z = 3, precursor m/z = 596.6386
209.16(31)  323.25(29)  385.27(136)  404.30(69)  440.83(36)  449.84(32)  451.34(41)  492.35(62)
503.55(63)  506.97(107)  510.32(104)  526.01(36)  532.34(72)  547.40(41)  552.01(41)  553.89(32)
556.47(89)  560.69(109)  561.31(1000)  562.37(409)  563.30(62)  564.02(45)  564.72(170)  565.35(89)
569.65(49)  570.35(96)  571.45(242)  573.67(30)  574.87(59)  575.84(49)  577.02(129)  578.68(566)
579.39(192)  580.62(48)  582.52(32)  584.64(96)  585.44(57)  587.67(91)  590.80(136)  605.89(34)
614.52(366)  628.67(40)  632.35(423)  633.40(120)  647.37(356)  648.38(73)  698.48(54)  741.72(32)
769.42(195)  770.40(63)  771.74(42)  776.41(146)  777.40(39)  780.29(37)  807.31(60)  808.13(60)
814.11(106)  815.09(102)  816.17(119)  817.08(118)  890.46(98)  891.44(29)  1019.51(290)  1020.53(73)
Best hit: [TMTpro]-VQDENEHAPAFAR - confident
Formula: C71[13C]7H119N21[15N]2O25; Calculated monoisotopic mass: 1786.8923 Da; Precursor error: +0.9 ppm; Bonds covered: 10 of 12; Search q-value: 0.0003; Protein match: Protocadherin-16 (Dchs1, D4ACX8); Protein positions: 1419-1431
Labelled peaks:
561.31 → y5
632.35 → y6
769.42 → y7
385.27 → y7++
449.84 → y8++
506.97 → y9++
571.45 → y10++
404.30 → b1
532.34 → b2
647.37 → b3
776.41 → b4
890.46 → b5
1019.51 → b6
510.32 → b6++
578.68 → b7++
614.52 → b8++
698.48 → b10++
807.31 → b12++
590.80 → p-H2O+++
562.37 → y5 isotope
633.40 → y6 isotope
648.38 → b3 isotope
770.40 → y7 isotope
777.40 → b4 isotope
891.44 → b5 isotope
1020.53 → b6 isotope

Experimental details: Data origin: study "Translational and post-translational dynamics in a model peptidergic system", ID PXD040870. Taxonomy: Rattus norvegicus. Sample conditions: strain: Sprague Dawley; material: supraoptic nucleus (neuronal cell bodies); group: treatments mixed within TMT plex: control and 48 h water deprivation; fraction: 12. Protease used: trypsin. Run on Orbitrap Fusion Lumos, fragmented with CID. MS2 resolution: low (0.5 m/z tolerance).